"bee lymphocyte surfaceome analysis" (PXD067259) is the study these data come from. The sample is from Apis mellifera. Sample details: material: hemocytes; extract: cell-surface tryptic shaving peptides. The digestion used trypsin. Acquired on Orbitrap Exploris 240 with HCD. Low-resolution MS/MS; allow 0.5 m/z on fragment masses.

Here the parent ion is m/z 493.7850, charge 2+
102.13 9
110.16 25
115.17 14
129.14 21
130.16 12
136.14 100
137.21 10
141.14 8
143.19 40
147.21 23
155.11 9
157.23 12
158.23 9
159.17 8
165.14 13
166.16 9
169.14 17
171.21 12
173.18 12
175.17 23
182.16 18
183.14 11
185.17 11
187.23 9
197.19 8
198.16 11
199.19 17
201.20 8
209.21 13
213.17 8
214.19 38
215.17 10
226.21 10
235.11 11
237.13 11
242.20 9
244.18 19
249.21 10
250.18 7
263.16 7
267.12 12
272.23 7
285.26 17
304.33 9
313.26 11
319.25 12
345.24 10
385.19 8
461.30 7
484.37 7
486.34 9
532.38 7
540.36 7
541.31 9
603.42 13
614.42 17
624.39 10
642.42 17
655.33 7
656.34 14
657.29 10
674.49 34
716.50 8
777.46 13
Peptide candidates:
1. AAAVAAAAATAK - confident, 99%
Share of listed intensity explained: 27%
Bonds covered: 8 of 11
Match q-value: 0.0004
Source protein: Poly(U)-binding-splicing factor half pint isoform X1 (LOC725115, A0A7M7LN55)
Taxon: Apis mellifera
Measured neutral mass: 985.555 Da
Peptide ends: one end was not made by the enzyme
Peaks accounted for: 147.21 = y1, 319.25 = y3, 461.30 = y5, 532.38 = y6, 603.42 = y7, 674.49 = y8, 143.19 = b2, 214.19 = b3, 313.26 = b4, 129.14 = y1-H2O, 201.20 = y2-NH3, 115.17 = a2, 285.26 = a4